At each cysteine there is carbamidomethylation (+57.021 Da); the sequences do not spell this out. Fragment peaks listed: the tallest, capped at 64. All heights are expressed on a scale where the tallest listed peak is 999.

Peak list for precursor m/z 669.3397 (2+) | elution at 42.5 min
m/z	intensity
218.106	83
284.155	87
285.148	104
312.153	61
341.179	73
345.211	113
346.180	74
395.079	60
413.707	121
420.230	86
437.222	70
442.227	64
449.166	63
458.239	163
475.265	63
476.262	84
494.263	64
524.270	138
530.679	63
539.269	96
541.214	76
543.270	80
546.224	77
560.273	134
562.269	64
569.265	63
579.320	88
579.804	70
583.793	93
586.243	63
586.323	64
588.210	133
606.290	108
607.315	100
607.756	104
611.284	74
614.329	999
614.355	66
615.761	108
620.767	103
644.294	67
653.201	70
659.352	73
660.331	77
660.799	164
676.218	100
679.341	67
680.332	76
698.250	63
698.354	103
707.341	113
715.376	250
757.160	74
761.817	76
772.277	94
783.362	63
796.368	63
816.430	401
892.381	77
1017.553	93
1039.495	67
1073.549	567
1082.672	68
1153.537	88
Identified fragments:
y5 614.33
y10 1073.55
y7 816.43
y6 715.38
y6-NH3 698.35
y3 420.23
prec-H2O++ 660.33
Candidate sequences:
- YTGSLTTPPCIK (high, 90%)
Modified residues: only the fixed ones; Elemental formula: C59H96N14O19S; Calculated mass: 1336.6697 Da; Error: -3.6 ppm; Share of listed intensity explained: 34%; Observed mass: 1336.665 Da; Order taken from the database: Y1-T2, G3-L5, C10-K12

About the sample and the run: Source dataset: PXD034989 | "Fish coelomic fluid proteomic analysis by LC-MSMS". Proteins were subjected to digestion with trypsin. The peptides were measured on timsTOF Pro.